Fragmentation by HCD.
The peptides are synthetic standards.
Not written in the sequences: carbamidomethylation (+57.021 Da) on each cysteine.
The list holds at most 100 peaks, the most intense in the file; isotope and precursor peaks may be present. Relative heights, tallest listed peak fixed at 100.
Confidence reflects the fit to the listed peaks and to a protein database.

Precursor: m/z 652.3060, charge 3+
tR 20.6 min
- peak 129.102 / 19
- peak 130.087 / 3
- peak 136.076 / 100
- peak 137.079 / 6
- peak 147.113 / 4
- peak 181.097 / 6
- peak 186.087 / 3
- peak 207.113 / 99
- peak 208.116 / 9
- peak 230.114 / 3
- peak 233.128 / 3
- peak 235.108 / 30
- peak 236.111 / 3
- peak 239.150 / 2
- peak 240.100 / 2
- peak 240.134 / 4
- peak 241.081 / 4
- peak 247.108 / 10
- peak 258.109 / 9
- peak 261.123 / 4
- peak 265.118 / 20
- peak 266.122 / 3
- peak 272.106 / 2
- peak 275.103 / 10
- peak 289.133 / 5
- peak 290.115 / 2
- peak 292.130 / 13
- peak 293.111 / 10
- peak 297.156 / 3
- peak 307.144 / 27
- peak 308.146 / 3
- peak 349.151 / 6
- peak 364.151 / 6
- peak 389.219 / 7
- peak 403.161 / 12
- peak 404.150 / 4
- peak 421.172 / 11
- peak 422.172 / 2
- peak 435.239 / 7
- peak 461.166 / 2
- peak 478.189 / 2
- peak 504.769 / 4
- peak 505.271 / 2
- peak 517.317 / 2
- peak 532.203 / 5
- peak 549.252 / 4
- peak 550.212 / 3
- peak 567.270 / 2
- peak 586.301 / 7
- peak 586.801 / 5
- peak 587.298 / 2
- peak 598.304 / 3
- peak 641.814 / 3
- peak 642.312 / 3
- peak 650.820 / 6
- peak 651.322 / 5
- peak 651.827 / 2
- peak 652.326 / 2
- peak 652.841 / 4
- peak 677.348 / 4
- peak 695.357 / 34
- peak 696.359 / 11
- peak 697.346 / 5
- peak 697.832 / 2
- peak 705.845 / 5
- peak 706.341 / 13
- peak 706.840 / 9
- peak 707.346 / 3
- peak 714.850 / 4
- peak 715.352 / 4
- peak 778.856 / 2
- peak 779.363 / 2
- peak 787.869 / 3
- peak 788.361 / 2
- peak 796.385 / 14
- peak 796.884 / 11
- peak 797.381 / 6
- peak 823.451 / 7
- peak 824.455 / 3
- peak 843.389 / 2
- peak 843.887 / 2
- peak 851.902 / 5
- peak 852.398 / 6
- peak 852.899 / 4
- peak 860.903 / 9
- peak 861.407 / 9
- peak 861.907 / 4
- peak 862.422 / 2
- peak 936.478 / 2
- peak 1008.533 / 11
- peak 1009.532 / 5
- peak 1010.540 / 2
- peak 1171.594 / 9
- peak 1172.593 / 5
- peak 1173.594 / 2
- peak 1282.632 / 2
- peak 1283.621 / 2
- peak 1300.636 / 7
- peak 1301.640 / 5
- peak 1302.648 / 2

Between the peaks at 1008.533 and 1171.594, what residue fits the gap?
For a gap of 163.061, the match is tyrosine (Y), with residue mass 163.063.

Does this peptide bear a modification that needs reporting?
No, none to report.

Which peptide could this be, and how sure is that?
AYEYQEYGQKPYKCK (0.99)

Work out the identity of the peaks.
[(129.10, "y1-H2O"), (130.09, "y1-NH3"), (136.08, "imm Y"), (137.08, "imm Y isotope"), (147.11, "y1"), (186.09, "int. GQ"), (207.11, "a2"), (208.12, "a2 isotope"), (230.11, "int. QE-CO"), (233.13, "int. PY-CO"), (235.11, "b2"), (236.11, "b2 isotope"), (240.10, "int. QE-H2O"), (258.11, "int. QE"), (261.12, "int. PY"), (265.12, "int. YE-CO"), (266.12, "int. YE-CO isotope"), (275.10, "int. YE-H2O"), (289.13, "y2-H2O"), (290.12, "y2-NH3"), (292.13, "int. YQ"), (293.11, "int. YE"), (307.14, "y2"), (308.15, "y2 isotope"), (349.15, "int. YGQ"), (364.15, "b3"), (389.22, "int. KPY"), (403.16, "int. EYQ-H2O"), (421.17, "int. EYQ"), (422.17, "int. EYQ isotope"), (435.24, "y3"), (504.77, "y8++"), (505.27, "y8++ isotope"), (517.32, "int. KPYK"), (549.25, "int. PYKC"), (550.21, "int. EYQE"), (586.30, "y9++"), (586.80, "y9++ isotope"), (587.30, "y9++ 2nd isotope"), (598.30, "y4"), (641.81, "y10-H2O++"), (642.31, "y10-H2O++ isotope"), (695.36, "y5"), (696.36, "y5 isotope"), (705.85, "y11-H2O++"), (706.34, "y11-NH3++"), (706.84, "y11-NH3++ isotope"), (707.35, "y11-NH3++ 2nd isotope"), (714.85, "y11++"), (715.35, "y11++ isotope"), (787.87, "y12-NH3++"), (796.39, "y12++"), (796.88, "y12++ isotope"), (797.38, "y12++ 2nd isotope"), (823.45, "y6"), (824.46, "y6 isotope"), (851.90, "y13-H2O++"), (852.40, "y13-H2O++ isotope"), (852.90, "y13-H2O++ 2nd isotope"), (860.90, "y13++"), (861.41, "y13++ isotope"), (861.91, "y13++ 2nd isotope"), (1008.53, "y8"), (1009.53, "y8 isotope"), (1010.54, "y8 2nd isotope"), (1171.59, "y9"), (1172.59, "y9 isotope"), (1173.59, "y9 2nd isotope"), (1282.63, "y10-H2O"), (1283.62, "y10-NH3"), (1300.64, "y10"), (1301.64, "y10 isotope"), (1302.65, "y10 2nd isotope")]